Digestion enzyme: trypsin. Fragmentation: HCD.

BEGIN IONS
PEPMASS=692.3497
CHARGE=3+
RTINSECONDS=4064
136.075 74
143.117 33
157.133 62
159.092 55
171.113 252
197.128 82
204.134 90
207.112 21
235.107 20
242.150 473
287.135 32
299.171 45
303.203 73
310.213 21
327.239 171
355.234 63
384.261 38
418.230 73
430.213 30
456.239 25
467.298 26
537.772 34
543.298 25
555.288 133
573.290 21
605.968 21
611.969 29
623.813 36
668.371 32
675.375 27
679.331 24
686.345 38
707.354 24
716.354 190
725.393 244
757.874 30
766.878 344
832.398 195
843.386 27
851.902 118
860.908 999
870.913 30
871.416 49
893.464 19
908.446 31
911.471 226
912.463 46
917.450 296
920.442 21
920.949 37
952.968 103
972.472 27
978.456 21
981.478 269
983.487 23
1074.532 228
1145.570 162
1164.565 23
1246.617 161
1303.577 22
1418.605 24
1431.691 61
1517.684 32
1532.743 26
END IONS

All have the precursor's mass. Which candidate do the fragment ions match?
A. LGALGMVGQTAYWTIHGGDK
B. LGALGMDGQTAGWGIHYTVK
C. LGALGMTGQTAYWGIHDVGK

C, namely LGALGMTGQTAYWGIHDVGK.

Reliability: 99%
Labelled peaks:
136.075,immonium Y
143.117,a2
159.092,immonium W
171.113,b2
204.134,y2
207.112,AY-28 internal
235.107,AY internal
242.150,b3
287.135,TGQ internal
299.171,GALG internal
303.203,y3
327.239,a4
355.234,b4
418.230,y4
456.239,y8^2+
537.772,y9^2+
543.298,b6
555.288,y5
573.290,y10^2+
611.969,y17^3+
623.813,y11^2+
668.371,y6
679.331,y12-17^2+
686.345,p-18^3+
707.354,y13-18^2+
716.354,y13^2+
725.393,y7
757.874,y14-18^2+
766.878,y14^2+
832.398,y15^2+
851.902,y16-18^2+
860.908,y16^2+
893.464,y8-18
908.446,y17-18^2+
911.471,y8
912.463,b10-18
917.450,y17^2+
952.968,y18^2+
972.472,y19-18^2+
981.478,y19^2+
1074.532,y9
1145.570,y10
1164.565,b12
1246.617,y11
1431.691,y13
1532.743,y14